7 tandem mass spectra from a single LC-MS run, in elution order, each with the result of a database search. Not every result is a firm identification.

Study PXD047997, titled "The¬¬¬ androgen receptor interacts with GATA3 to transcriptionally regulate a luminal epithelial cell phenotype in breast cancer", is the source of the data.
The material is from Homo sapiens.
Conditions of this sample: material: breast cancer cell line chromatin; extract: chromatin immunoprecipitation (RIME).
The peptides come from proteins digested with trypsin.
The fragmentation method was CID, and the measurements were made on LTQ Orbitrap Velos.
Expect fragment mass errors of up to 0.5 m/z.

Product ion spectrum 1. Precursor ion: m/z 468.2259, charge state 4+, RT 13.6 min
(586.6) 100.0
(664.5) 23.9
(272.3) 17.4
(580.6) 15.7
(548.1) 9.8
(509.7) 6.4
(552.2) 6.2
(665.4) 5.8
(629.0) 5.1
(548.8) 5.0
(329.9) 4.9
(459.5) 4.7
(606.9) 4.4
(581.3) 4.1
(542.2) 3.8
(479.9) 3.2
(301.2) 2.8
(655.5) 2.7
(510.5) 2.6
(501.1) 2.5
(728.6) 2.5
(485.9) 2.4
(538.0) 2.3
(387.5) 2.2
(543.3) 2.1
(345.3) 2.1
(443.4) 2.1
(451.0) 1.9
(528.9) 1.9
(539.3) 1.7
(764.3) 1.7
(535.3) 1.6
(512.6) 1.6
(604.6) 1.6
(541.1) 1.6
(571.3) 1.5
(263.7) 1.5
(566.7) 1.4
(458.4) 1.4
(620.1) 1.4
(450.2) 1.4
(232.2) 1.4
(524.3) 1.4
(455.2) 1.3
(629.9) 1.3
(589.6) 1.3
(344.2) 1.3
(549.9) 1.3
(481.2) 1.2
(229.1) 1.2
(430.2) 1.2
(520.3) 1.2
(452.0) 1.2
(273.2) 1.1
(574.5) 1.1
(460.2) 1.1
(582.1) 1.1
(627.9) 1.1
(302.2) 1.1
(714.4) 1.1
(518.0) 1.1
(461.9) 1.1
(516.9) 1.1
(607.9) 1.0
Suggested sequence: LN(deam)DAQAPKEEDN(deam)NKPGK 35%; LN(deam)DAQAPKEEDNN(deam)KPGK 30%; LNDAQAPKEEDN(deam)N(deam)KPGK 10%
Explained peaks under the best match: y5^2 or b5^2 = 272.3, y3 = 301.2, y6^2 = 329.9, y15^3 = 548.1, y10^2 = 580.6, y16^3 = 586.6, b11^2 = 606.9, y11^2 = 629.0, b12^2 or y12^2 = 664.5, y13^2 = 728.6

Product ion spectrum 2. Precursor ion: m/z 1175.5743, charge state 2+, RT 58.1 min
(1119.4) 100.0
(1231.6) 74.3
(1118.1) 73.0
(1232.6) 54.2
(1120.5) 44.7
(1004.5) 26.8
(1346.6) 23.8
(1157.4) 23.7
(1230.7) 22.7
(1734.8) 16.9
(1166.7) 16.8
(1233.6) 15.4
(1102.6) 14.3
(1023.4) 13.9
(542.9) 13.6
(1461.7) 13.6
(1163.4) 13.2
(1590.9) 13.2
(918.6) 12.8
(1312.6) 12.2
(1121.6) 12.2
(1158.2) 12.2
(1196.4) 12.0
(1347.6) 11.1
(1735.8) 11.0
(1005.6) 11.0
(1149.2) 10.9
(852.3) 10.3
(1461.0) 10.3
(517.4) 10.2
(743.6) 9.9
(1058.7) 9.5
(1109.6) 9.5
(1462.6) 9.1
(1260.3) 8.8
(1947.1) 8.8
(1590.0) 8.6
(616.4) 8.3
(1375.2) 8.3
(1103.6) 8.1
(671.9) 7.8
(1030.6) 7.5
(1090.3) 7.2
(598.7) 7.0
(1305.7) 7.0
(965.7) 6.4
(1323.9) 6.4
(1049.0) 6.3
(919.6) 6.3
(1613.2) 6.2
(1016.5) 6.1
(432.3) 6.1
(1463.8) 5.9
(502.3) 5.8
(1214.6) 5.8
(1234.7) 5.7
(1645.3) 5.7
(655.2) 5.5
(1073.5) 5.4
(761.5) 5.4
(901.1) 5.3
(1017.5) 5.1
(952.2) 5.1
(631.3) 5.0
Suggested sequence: N(deam)GFIQSLKDDPSQSTN(deam)VLGEAK 45%; NGFIQ(deam)SLKDDPSQSTN(deam)VLGEAK 30%; N(deam)GFIQSLKDDPSQ(deam)STNVLGEAK 10%; NGFIQ(deam)SLKDDPSQ(deam)STNVLGEAK 5%
Explained peaks under the best match: y5 = 517.4, y6 or y12^2 = 616.4, b6-NH3 = 631.3, b7 = 761.5, y16^2 = 852.3, b9 = 1004.5, b9 13C = 1005.6, y19^2 = 1016.5, y10-NH3 = 1030.6, b10-NH3 or b21^2 = 1102.6, y21^2 = 1118.1, b10 = 1119.4, b10 13C = 1120.5, precursor-H2O^2 = 1166.7, y12-NH3 = 1214.6, y12 = 1231.6, y12 13C = 1232.6, y13 = 1346.6, y13 13C = 1347.6, y14 = 1461.7, y14 13C = 1462.6, b16 = 1734.8, b16 13C = 1735.8, b18 = 1947.1

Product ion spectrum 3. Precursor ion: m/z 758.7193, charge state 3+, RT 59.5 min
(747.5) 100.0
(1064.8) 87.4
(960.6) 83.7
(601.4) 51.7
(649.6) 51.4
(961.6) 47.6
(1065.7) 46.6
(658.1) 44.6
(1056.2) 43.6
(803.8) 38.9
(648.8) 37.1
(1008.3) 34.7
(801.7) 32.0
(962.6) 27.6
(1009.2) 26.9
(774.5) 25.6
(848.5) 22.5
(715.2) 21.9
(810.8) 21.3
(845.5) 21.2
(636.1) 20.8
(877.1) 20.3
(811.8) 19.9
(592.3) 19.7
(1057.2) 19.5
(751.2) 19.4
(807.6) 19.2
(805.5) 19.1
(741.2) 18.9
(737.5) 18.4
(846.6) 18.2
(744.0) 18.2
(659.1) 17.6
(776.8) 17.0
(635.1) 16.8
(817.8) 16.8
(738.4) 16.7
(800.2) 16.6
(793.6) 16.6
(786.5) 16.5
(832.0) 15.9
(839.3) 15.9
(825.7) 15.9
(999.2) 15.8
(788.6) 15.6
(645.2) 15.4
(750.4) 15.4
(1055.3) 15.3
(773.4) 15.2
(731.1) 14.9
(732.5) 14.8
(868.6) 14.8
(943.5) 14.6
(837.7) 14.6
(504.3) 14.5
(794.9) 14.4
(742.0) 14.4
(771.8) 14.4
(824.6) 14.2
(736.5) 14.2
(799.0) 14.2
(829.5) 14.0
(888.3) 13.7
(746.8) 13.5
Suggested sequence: not identified

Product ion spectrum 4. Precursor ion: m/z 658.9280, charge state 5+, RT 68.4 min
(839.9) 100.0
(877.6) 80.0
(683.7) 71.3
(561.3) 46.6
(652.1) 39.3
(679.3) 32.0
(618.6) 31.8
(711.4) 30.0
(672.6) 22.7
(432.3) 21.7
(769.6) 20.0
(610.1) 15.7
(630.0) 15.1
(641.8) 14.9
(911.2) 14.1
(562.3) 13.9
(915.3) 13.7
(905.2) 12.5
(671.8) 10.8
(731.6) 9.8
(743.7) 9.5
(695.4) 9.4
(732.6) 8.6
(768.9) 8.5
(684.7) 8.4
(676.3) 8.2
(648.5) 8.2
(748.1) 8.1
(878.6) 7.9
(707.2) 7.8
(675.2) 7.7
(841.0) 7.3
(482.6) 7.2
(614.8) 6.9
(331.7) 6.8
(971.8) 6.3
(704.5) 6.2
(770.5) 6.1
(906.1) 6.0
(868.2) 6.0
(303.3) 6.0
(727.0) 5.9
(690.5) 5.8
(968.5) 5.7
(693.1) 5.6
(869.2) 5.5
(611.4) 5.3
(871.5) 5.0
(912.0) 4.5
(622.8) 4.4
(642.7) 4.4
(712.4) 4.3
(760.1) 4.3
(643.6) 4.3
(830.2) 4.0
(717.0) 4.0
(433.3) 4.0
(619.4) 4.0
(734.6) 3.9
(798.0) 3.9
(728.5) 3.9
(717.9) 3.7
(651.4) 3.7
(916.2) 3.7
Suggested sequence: ADNKFNKEQQN(deam)AFYEILHLPNLTEEQR 25%; ADNKFNKEQ(deam)QNAFYEILHLPNLTEEQR 20%; ADNKFNKEQQ(deam)NAFYEILHLPNLTEEQR 20%; ADN(deam)KFNKEQQNAFYEILHLPNLTEEQR 10%
Explained peaks under the best match: y2 = 303.3, y3 = 432.3, y3 13C = 433.3, y4 = 561.3, y4 13C = 562.3, b6 = 690.5, b12^2 = 695.4, b18^3 = 731.6, b13^2 = 768.9, b15^2 = 915.3, y8-H2O = 968.5

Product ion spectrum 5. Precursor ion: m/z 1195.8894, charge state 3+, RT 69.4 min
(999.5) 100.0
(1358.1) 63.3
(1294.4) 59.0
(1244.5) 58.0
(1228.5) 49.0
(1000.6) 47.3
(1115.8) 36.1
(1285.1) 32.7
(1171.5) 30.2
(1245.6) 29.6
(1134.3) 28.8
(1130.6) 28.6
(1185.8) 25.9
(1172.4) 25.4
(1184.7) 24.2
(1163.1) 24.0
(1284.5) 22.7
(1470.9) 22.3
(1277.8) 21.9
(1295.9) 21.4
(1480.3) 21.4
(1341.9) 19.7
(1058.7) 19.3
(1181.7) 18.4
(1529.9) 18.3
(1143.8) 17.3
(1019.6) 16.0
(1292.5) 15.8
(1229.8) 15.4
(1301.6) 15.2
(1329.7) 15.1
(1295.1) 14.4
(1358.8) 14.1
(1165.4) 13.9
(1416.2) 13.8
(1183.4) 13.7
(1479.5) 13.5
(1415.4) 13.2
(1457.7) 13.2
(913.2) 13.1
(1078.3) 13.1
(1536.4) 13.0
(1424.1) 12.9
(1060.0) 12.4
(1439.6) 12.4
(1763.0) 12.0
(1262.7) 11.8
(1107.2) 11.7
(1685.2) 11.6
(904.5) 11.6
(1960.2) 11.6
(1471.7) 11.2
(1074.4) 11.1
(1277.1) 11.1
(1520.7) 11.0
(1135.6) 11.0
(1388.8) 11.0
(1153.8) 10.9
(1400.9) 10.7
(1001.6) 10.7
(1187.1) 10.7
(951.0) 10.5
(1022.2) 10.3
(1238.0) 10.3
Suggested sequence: ADAQQN(deam)KFN(deam)KDQQSAFYEILNMPNLNEEQR 15%; ADAQ(deam)QNKFN(deam)KDQQSAFYEILNMPNLNEEQR 10%; ADAQQ(deam)NKFN(deam)KDQQSAFYEILNMPNLNEEQR 10%; ADAQQN(deam)KFNKDQQ(deam)SAFYEILNMPNLNEEQR 10%
Explained peaks under the best match: b8 = 904.5, y8 = 999.5, y8 13C = 1000.6, b9 = 1019.6, b18^2 = 1058.7, y9 = 1130.6, y28^3 = 1134.3, b20^2 = 1171.5, b21^2 = 1228.5, y10 = 1244.5, b11 = 1262.7, y21^2 = 1284.5, b22-H2O^2 = 1285.1, b22^2 = 1294.4, y22^2 = 1341.9, y11 = 1358.1, y23^2 = 1415.4, y12 = 1470.9, y12 13C = 1471.7, y24^2 = 1479.5, y14 = 1763.0

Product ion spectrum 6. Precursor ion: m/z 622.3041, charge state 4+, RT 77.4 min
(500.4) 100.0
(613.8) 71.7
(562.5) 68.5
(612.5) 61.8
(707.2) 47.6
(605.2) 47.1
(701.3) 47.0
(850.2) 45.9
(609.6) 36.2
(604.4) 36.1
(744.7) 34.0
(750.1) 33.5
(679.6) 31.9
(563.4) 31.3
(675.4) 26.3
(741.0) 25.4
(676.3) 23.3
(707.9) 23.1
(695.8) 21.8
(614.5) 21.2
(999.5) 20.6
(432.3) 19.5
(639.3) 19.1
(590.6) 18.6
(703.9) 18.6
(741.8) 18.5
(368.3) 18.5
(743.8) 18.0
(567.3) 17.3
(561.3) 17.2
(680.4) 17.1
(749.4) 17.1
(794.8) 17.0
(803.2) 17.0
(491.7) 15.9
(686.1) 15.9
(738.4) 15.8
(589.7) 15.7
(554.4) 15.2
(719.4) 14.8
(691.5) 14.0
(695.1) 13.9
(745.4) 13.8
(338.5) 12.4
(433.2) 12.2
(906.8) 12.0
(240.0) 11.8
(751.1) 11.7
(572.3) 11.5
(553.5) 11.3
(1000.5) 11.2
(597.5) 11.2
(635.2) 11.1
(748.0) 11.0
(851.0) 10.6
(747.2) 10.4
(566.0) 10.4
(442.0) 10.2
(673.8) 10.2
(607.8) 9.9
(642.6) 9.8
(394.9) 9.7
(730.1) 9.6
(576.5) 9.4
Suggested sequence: EQQN(deam)AFYEILHLPNLNEEQR 65%; EQQ(deam)NAFYEILHLPNLNEEQR 20%; EQ(deam)QNAFYEILHLPNLNEEQR 10%
Explained peaks under the best match: y6^2 = 394.9, y3 = 432.3, y8^2 = 500.4, y4 = 561.3, b5 = 572.3, y5 = 675.4, y17^3 or b6-H2O = 701.3, b6 = 719.4, b12^2 = 744.7, y13^2 = 803.2, b14^2 = 850.2, b15^2 = 906.8, y8 = 999.5, y8 13C = 1000.5

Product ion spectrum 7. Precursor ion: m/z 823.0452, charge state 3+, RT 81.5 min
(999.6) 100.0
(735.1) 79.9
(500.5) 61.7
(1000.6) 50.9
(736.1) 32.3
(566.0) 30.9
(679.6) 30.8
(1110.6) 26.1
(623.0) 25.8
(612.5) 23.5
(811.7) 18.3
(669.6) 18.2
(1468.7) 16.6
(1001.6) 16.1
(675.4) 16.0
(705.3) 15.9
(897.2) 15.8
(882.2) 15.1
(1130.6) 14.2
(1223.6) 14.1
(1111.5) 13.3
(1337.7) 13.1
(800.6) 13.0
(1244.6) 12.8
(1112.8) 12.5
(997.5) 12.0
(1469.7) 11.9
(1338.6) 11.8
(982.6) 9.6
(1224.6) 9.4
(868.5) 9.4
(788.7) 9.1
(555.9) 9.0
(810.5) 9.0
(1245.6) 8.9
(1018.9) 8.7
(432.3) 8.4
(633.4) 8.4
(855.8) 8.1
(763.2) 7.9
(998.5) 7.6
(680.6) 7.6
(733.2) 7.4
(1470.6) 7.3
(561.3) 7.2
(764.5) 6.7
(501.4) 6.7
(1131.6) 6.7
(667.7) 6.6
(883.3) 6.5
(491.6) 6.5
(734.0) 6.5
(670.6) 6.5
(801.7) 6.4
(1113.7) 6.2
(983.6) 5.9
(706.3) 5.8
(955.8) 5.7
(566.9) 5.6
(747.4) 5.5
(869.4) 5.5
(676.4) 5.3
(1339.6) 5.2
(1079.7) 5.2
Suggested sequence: DQQS(fo)AFYEILNMPNLNEEQR 75%; (fo)-DQQSAFYEILNMPNLNEEQR 10%
Explained peaks under the best match: y3 = 432.3, y8^2 = 500.5, b9^2 = 555.9, y4 = 561.3, y9^2 = 566.0, b10^2 = 612.5, y10^2 = 623.0, b11^2 = 669.6, y5 = 675.4, y5 13C = 676.4, y11^2 = 679.6, b6 = 705.3, b6 13C = 706.3, b12^2 = 735.1, y13^2 = 800.6, b7 = 868.5, b7 13C = 869.4, y14^2 = 882.2, b15^2 = 897.2, y15^2 = 955.8, b8 = 997.5, b8 13C = 998.5, y8 = 999.6, y8 13C = 1000.6, b17^2 = 1018.9, b9 = 1110.6, b9 13C = 1111.5, y9 = 1130.6, y9 13C = 1131.6, b10 = 1223.6, b10 13C = 1224.6, y10 = 1244.6, y10 13C = 1245.6, b11 = 1337.7, b11 13C = 1338.6, b12 = 1468.7, b12 13C = 1469.7